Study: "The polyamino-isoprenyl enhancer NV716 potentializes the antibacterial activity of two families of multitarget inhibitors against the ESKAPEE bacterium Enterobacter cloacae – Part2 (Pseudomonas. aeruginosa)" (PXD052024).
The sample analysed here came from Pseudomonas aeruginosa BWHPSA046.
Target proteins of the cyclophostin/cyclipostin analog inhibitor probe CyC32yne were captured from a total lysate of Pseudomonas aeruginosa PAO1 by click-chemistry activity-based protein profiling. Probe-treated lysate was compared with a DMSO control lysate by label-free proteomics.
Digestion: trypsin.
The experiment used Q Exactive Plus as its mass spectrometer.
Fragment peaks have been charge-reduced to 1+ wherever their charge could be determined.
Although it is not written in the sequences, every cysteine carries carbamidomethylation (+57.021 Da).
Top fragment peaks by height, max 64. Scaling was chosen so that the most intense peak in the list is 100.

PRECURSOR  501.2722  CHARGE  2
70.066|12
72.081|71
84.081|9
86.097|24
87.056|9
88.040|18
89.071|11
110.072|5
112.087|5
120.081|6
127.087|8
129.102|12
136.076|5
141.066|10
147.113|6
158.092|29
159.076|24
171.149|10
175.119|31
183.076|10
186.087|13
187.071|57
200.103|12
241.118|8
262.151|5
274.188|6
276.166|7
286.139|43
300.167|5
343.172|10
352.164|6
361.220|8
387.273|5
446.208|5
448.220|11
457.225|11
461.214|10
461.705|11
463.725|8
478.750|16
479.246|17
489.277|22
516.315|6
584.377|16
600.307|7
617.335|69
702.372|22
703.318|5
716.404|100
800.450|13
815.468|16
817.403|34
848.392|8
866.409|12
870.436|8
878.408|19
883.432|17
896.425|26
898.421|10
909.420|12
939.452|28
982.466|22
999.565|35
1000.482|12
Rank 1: DAVVQQVSR
P(correct): 0.99
Elemental formula: C41H72N14O15; Monoisotopic mass: 1000.5302 Da; Precursor error: -0.3 ppm; Share of listed intensity explained: 46%; Observed mass: 1000.530 Da; Residues whose order the peaks leave open: D1-A2
Explained peaks: {"immonium V": 72.08, "a1": 88.04, "immonium R-NH3": 112.09, "y1-NH3": 158.09, "a2": 159.08, "y1": 175.12, "b2": 187.07, "y2": 262.15, "b3": 286.14, "y5-H2O++": 300.17, "y3": 361.22, "y4": 489.28, "y5-NH3": 600.31, "y5": 617.34, "y6": 716.40, "y7": 815.47}